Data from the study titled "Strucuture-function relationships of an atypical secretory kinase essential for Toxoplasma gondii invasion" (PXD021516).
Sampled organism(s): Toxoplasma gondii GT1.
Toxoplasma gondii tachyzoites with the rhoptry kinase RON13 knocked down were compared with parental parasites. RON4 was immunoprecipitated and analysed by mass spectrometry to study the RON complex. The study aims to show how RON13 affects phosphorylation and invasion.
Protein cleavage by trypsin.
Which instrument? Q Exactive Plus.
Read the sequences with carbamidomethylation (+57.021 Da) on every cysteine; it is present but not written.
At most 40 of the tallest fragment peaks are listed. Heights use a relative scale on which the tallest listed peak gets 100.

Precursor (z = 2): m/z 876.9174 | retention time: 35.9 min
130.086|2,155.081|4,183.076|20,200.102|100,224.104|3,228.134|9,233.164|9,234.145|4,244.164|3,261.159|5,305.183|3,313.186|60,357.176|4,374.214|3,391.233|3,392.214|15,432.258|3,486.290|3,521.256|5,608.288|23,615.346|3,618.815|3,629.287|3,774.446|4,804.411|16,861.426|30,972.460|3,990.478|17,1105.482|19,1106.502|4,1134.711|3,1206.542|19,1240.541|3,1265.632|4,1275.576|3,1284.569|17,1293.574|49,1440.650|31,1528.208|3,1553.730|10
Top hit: AQLFSTDEGPVSESASK - 0.99
PTMs: none | Molecular formula: C74H117N19O30 | Calculated monoisotopic mass: 1751.8214 Da | Mass error: -0.6 ppm | Backbone bonds with an ion: 13 of 16 | From protein: Rhoptry protein ROP12 (TGGT1_203990, S7UUD9) | Protein positions: 35-51 | Order not shown by the fragments: A1-Q2, P10-V11, S16-K17
Peak identities: b2+ (200.102) | b3+ (313.186) | y13+ (1293.574) | y14+ (1440.650) | y9+ (861.426) | y6+ (608.288) | b2-NH3+ (183.076) | y11+ (1105.482) | y12+ (1206.542) | y10+ (990.478) | y8+ (804.411) | y4+ (392.214) | y15+ (1553.730) | internal LF-CO (233.164) | internal LF (261.159) | y5+ (521.256) | internal GP (155.081) | y2+ (234.145) | y13-H2O+ (1275.576) | y10-H2O+ (972.460) | y3+ (305.183) | y1-NH3+ (130.086)